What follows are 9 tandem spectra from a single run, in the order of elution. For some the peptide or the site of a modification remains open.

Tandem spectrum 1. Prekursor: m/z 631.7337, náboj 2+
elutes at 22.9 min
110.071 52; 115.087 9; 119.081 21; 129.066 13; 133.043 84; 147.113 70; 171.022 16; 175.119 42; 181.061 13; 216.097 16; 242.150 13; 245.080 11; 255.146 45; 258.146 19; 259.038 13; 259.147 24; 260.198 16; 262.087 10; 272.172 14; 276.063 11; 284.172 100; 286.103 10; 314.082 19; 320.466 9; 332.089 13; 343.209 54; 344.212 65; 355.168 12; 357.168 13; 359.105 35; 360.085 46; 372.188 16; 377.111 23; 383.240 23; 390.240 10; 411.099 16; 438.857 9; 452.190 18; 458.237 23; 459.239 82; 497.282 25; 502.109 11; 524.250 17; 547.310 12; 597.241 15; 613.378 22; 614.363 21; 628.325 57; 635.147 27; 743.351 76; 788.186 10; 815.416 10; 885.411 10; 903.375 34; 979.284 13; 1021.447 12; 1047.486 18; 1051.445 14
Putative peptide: C[Pyro-carbamidomethyl]DTC[Carbamidomethyl]DMNVHK
Probability correct: 75%
Also possible: none close
What each peak is:
  110.071 immonium H
  133.043 immonium C(cam)
  147.113 y1
  259.038 b2
  284.172 y2
  332.089 a3
  359.105 int(DTC[Carbamidomethyl]-H2O)
  360.085 b3
  377.111 int(DTC[Carbamidomethyl])
  383.240 y3
  452.190 y7²⁺
  497.282 y4
  502.109 b4-H2O
  628.325 y5
  635.147 b5
  743.351 y6
  903.375 y7
  979.284 b8

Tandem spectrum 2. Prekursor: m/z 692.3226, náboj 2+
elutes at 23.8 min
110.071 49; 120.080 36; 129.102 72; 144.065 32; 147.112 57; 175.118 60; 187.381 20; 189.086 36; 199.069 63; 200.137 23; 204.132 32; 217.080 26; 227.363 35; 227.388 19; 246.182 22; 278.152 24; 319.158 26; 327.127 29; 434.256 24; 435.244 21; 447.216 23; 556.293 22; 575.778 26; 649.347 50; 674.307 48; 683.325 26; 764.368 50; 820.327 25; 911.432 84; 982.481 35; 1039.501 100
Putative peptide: DTQGAFDSQSTVK
Probability correct: 99%
Also possible: none close
Precursor error: -0.5 ppm
Share of listed intensity explained: 63%
Termini: one end was not made by the enzyme
What each peak is:
  120.080 immonium F
  129.102 y1-H2O
  147.112 y1
  189.086 a2
  199.069 b2-H2O
  217.080 b2
  246.182 y2
  327.127 b3-H2O
  434.256 y4
  447.216 y8-H2O²⁺
  575.778 y11-NH3²⁺
  649.347 y6
  683.325 prec-H2O²⁺
  764.368 y7
  911.432 y8
  982.481 y9
  1039.501 y10

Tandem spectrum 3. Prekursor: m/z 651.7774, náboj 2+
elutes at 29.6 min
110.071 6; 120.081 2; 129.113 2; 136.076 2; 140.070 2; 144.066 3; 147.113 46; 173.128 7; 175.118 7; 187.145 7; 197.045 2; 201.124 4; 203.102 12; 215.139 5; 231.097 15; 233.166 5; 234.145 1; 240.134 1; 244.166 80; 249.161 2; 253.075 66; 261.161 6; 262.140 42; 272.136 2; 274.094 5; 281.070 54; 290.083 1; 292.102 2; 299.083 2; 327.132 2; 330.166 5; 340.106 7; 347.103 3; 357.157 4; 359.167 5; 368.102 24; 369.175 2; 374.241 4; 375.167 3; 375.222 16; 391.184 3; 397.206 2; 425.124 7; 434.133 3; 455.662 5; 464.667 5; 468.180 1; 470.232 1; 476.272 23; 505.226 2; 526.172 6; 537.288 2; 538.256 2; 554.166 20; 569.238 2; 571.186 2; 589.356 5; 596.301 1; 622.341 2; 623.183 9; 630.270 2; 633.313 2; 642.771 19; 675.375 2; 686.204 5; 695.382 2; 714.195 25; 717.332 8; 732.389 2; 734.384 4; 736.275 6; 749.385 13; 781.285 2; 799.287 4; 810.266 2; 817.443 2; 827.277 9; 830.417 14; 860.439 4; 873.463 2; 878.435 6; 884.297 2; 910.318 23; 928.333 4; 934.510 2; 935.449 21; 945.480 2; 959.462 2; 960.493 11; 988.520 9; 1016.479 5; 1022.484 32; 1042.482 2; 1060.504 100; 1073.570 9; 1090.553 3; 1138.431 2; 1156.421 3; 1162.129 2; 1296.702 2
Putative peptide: C[Pyro-carbamidomethyl]HSGEC[Carbamidomethyl]ITLDK
Probability correct: 75%
Also possible: none close
What each peak is:
  110.071 immonium H
  147.113 y1
  187.145 int(IT-CO)
  215.139 int(IT)
  253.075 a2
  262.140 y2
  281.070 b2
  290.083 int(EC[Carbamidomethyl])
  330.166 int(TLD)
  340.106 a3
  347.103 int(GEC[Carbamidomethyl])
  357.157 int(C[Carbamidomethyl]IT-H2O)
  368.102 b3
  375.167 int(C[Carbamidomethyl]IT)
  375.222 y3
  425.124 b4
  434.133 int(SGEC[Carbamidomethyl])
  455.662 b8-H2O²⁺
  464.667 b8²⁺
  476.272 y4
  526.172 a5
  554.166 b5
  589.356 y5
  642.771 prec-H2O²⁺
  686.204 a6
  714.195 b6
  749.385 y6
  799.287 a7
  827.277 b7
  878.435 y7
  910.318 b8-H2O
  928.333 b8
  935.449 y8
  1022.484 y9
  1138.431 b10-H2O

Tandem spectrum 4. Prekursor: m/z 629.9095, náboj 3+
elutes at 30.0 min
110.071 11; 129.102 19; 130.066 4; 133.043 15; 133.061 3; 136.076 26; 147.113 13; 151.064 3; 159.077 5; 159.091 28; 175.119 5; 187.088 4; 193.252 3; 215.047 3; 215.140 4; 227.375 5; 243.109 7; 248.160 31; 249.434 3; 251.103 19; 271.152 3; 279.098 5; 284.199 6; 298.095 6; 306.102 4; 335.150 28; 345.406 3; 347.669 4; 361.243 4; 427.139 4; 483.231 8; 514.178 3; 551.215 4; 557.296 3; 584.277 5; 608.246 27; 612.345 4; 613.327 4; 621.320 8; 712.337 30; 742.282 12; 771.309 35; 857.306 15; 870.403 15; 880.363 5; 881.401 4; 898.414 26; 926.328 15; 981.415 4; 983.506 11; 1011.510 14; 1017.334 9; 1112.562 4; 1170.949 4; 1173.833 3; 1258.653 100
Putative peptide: HC[Carbamidomethyl]ESDLDC[Carbamidomethyl]VYGTDC[Carbamidomethyl]R as its M+1 isotope
Probability correct: 99%
Also possible: none close
Share of listed intensity explained: 30%
What each peak is:
  110.071 immonium H
  133.043 immonium C(cam)
  136.076 immonium Y
  175.119 y1
  298.095 b2
  306.102 b5-H2O²⁺
  335.150 y2
  427.139 b3
  514.178 b4
  608.246 y5
  742.282 b6
  771.309 y6
  857.306 b7
  1017.334 b8

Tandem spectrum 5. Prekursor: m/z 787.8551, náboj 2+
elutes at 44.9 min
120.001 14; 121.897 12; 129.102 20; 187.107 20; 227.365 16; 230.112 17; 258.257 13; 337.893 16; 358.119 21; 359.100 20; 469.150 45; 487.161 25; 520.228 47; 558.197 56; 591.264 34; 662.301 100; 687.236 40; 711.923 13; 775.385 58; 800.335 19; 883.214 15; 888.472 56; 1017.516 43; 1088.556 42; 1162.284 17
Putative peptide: C[Carbamidomethyl]NTQ[Ammonia-loss]AELLAAGC[Carbamidomethyl]QR
Probability correct: 55%
Also possible: C[Carbamidomethyl]N[Ammonia-loss]TQAELLAAGC[Carbamidomethyl]QR (15%)
The peaks do not settle the modification site.
What each peak is for the first candidate:
  358.119 b3-H2O
  359.100 b3-NH3
  469.150 b4-H2O
  487.161 b4
  520.228 y4
  558.197 b5
  591.264 y5
  662.301 y6
  687.236 b6
  775.385 y7
  800.335 b7
  888.472 y8
  1017.516 y9
  1088.556 y10

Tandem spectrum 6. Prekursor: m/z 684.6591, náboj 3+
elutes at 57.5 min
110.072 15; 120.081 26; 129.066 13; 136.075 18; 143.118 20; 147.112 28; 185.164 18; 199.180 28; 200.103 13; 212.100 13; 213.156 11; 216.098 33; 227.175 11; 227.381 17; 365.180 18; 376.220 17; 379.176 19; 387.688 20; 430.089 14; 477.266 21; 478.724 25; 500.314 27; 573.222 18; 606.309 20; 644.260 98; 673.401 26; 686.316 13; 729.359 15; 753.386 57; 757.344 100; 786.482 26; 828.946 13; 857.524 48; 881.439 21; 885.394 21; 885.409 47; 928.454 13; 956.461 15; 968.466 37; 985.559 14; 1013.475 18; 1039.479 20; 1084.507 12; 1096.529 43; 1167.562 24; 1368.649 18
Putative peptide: DDRADALQAGASQFETSAAK
Probability correct: 99%
Also possible: none close
Precursor error: -0.1 ppm
Share of listed intensity explained: 62%
Termini: one end was not made by the enzyme
What each peak is:
  120.081 immonium F
  129.066 int(AG)
  147.112 y1
  200.103 int(QA)
  216.098 int(SQ)
  376.220 y4
  379.176 b7²⁺
  477.266 y5
  478.724 b9²⁺
  573.222 b5
  606.309 y6
  644.260 b6
  753.386 y7
  757.344 b7
  881.439 y8
  885.409 b8
  928.454 a9
  956.461 b9
  968.466 y9
  1013.475 b10
  1084.507 b11
  1096.529 y11
  1167.562 y12

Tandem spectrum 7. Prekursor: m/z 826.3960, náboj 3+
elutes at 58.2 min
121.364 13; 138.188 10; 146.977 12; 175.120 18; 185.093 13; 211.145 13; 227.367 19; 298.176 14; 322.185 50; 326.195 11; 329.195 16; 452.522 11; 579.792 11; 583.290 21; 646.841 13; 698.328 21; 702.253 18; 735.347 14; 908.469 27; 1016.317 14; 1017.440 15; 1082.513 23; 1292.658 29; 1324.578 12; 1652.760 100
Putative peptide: TTLPQDC[Carbamidomethyl]SNPAPLSSPLN[Deamidated]GVHDR
Probability correct: 90%
Also possible: none close
Precursor error: +0.4 ppm
Share of listed intensity explained: 41%
What each peak is:
  175.120 y1
  185.093 b2-H2O
  298.176 b3-H2O
  583.290 y5
  646.841 y12²⁺
  698.328 y6
  702.253 int(PQDC[Carbamidomethyl]SN)
  908.469 y8
  1017.440 b9
  1082.513 y10
  1292.658 y12

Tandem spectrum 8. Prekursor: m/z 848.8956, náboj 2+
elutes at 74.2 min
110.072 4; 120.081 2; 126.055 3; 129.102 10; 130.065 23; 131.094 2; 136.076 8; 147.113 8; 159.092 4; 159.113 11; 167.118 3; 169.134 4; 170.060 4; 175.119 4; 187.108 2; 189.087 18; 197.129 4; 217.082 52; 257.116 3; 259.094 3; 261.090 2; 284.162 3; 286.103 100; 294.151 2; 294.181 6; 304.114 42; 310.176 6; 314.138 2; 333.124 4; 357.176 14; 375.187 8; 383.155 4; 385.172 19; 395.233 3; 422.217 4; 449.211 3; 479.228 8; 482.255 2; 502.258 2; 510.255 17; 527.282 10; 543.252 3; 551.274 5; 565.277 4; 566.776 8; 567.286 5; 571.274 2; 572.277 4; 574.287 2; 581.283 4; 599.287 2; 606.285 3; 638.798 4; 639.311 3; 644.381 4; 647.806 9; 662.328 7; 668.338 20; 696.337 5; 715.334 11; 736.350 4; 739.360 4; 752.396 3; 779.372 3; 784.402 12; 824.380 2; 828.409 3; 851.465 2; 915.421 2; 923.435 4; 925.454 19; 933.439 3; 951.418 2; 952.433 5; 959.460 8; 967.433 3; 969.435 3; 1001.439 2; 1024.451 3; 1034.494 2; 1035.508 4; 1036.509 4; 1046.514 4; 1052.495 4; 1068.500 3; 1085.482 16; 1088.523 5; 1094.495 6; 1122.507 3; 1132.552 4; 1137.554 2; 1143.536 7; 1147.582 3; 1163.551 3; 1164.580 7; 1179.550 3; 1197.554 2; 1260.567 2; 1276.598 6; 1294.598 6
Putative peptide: SESVPPVTDW[Dioxidation]AWYK
Probability correct: 75%
Also possible: none close
What each peak is:
  129.102 y1-H2O
  136.076 immonium Y
  147.113 y1
  159.092 immonium W
  159.113 int(SV-CO)
  169.134 int(VP-CO)
  187.108 int(SV)
  189.087 a2
  197.129 int(VP)
  217.082 b2
  284.162 int(SVP)
  286.103 b3-H2O
  294.181 int(VPP)
  304.114 b3
  310.176 y2
  385.172 b4-H2O
  479.228 y3-NH3
  510.255 int(PPVTD)
  567.286 y4
  599.287 y9²⁺
  638.798 y10-H2O²⁺
  647.806 y10²⁺
  1001.439 y7
  1179.550 y9-H2O
  1197.554 y9
  1276.598 y10-H2O
  1294.598 y10

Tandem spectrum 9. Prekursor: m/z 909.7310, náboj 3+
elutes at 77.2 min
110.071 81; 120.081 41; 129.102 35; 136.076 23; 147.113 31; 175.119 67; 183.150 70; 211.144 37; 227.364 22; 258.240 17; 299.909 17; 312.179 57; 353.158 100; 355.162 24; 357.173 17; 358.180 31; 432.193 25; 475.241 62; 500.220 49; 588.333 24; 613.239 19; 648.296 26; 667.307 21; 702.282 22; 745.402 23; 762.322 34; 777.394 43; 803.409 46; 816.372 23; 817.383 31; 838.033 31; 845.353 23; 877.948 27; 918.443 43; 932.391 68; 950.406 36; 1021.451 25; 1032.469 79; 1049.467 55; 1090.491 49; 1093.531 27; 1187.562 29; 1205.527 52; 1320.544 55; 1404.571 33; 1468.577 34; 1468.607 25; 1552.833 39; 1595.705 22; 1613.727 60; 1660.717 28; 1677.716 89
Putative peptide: SQHFFDTSVPLM[Oxidation]DDGDDNTLYHR as its M+1 isotope
Probability correct: 90%
Also possible: SQHFFDTSVP[Oxidation]LMDDGDDNTLYHR as its M+1 isotope (5%)
The peaks do not settle the modification site.
Share of listed intensity explained: 62%
What each peak is for the first candidate:
  110.071 immonium H
  120.081 immonium F
  136.076 immonium Y
  175.119 y1
  183.150 int(PL-CO)
  211.144 int(PL)
  312.179 y2
  353.158 b3
  358.180 int(PLM[Oxidation])
  432.193 b7²⁺
  475.241 y3
  500.220 b4
  588.333 y4
  762.322 b6
  803.409 y6
  845.353 b7-H2O
  918.443 y7
  932.391 b8-H2O
  950.406 b8
  1049.467 b9
  1090.491 y9
  1205.527 y10
  1320.544 y11
  1613.727 y14-CH4SO
  1677.716 y14

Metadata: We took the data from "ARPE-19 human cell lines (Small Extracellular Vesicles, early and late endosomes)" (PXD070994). Material from Homo sapiens was analysed. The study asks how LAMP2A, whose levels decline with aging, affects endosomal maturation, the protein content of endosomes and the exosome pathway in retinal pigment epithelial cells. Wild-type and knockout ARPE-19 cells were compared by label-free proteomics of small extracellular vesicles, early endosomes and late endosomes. Experimental condition: strain: ARPE-19; material: late endosomes; genotype: wild type. Proteins were proteolysed with trypsin. The mass spectrometer used for acquisition was Q Exactive HF.